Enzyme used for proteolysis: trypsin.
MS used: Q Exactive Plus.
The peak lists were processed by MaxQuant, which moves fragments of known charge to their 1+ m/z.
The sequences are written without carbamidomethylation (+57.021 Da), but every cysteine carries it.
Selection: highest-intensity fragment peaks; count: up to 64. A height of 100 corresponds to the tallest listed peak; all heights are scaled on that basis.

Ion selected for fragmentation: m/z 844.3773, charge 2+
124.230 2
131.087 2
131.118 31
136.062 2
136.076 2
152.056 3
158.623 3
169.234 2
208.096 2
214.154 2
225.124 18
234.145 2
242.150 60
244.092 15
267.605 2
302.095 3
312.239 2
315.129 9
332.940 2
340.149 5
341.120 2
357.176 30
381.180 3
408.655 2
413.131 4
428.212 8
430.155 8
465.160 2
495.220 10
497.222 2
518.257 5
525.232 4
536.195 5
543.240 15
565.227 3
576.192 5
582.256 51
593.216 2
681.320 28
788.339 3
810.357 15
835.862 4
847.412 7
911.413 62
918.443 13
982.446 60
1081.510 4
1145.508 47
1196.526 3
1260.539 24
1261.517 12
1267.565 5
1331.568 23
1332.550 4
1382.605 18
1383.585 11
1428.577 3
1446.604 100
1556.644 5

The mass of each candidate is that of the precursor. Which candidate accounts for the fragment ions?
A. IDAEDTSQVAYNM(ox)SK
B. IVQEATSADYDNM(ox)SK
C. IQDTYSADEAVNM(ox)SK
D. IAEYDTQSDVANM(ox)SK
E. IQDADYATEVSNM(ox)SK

E

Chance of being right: 99%
Peak labels: immonium Y 136.076, a2 214.154, b2-NH3 225.124, y2 234.145, b2 242.150, internal QD 244.092, internal DAD 302.095, internal QDA 315.129, b3-NH3 340.149, b3 357.176, y3 381.180, b4 428.212, internal QDAD 430.155, internal DADY 465.160, y4 495.220, y5-CH4SO 518.257, b5-H2O 525.232, b5 543.240, y5-NH3 565.227, y5 582.256, y6 681.320, y7 810.357, precursor-NH3 2+ 835.862, y8-CH4SO 847.412, y8 911.413, y9 982.446, y10-CH4SO 1081.510, y10 1145.508, y11 1260.539, y12 1331.568, y13-CH4SO 1382.605, y13-H2O 1428.577, y13 1446.604, y14-H2O 1556.644